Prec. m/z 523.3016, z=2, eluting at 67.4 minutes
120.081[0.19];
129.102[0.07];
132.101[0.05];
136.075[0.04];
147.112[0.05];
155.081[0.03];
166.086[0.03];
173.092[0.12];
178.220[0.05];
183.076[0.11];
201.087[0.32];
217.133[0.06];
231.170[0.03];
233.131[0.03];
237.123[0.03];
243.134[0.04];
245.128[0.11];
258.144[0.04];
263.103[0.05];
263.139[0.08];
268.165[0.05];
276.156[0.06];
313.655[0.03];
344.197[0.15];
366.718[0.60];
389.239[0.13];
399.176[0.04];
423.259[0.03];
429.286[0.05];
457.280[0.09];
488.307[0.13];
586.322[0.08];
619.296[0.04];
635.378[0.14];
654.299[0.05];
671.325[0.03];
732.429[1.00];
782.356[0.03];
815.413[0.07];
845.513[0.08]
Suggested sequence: EAIPFVIEK
ID confidence: high, 99%
Formula: C50H80N10O14 | Calculated monoisotopic mass: 1044.5855 Da | Intensity explained: 82% | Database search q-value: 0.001 | Protein: 2-hydroxyacyl-CoA lyase 1 (HACL1, Q9UJ83) | Location: 145-153 | Residues the ladder does not order: E1-A2
Peak identities: 120.08 [imm. F], 129.10 [y1-H2O+], 147.11 [y1+], 173.09 [a2+], 183.08 [b2-H2O+], 201.09 [b2+], 217.13 [int. PF-CO], 243.13 [int. IE], 245.13 [int. PF], 258.14 [y2-H2O+], 276.16 [y2+], 344.20 [int. PFV], 366.72 [y6++], 389.24 [y3+], 423.26 [y7++], 457.28 [int. IPFV], 488.31 [y4+], 586.32 [int. PFVIE], 635.38 [y5+], 732.43 [y6+], 845.51 [y7+]

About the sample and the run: The sample was sourced from Homo sapiens. Protease digestion: not performed. Instrument used: Orbitrap Fusion Lumos. Fragmentation used: HCD.